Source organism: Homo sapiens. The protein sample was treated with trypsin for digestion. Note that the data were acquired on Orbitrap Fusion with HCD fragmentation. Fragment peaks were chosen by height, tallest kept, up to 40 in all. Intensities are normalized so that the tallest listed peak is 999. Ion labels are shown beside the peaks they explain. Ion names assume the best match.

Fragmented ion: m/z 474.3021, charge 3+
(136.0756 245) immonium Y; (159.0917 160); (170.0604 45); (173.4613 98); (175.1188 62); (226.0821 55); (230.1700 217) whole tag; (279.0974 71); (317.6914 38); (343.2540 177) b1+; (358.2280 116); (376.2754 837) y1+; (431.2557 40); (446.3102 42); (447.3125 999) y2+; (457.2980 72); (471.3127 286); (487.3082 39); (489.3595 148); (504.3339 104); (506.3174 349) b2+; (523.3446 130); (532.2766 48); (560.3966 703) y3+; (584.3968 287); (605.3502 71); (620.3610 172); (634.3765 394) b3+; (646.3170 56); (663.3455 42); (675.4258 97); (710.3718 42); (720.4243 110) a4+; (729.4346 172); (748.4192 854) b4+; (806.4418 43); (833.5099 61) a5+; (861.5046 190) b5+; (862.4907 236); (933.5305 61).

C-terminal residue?
That is lysine (K).

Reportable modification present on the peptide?
Yes (a TMT 6/10/11-plex tag on the N-terminus and a TMT 6/10/11-plex tag on K8).

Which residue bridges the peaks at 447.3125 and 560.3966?
The residue mass of leucine or isoleucine (L/I) is 113.0841, which matches the gap of 113.0841.

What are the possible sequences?
(+229.16)-LYQNLLAK(+229.16)
Confidence in the match: confident, 99%

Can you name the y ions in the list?
y1, y2 and y3.

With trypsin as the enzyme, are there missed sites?
No.

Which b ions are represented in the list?
b1, b2, b3, b4 and b5.

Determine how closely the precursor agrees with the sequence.
Calc. m/z 474.3025, error -0.7 ppm.